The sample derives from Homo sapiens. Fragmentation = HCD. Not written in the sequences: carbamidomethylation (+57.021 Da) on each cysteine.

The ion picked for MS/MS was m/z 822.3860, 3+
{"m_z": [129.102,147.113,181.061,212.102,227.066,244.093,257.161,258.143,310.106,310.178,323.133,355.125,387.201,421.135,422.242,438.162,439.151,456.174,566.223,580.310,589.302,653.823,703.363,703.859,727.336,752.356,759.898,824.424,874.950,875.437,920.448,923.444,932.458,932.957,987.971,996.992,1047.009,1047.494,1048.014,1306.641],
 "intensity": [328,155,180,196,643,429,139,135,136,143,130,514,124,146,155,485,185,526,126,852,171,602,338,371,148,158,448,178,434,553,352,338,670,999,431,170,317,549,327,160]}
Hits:
1. EDQTQDTELVETRPAGDGTFQK - confident, 99%
Formula: C102H161N29O42 | Monoisotopic mass: 2464.1354 Da | Share of listed intensity explained: 74% | Cleavages seen: 13 of 21 | Order not shown by the fragments: E1-Q3, T4-Q5, T12-R13, P14-A15, G16-D17, G18-T19, F20-Q21
Ions assigned: {"147.113": "y1", "422.242": "y3", "580.310": "y5", "752.356": "y7", "920.448": "y9", "589.302": "y11++", "1306.641": "y12", "653.823": "y12++", "703.363": "y13++", "759.898": "y14++", "824.424": "y15++", "874.950": "y16++", "932.458": "y17++", "1047.009": "y19++", "129.102": "y1-H2O", "257.161": "y2-H2O", "258.143": "y2-NH3", "923.444": "y17-H2O++", "987.971": "y18-NH3++", "227.066": "b2-H2O", "355.125": "b3-H2O", "456.174": "b4-H2O", "244.093": "int. DQ", "387.201": "int. ETR", "703.859": "y13++ M+1", "932.957": "y17++ M+1"}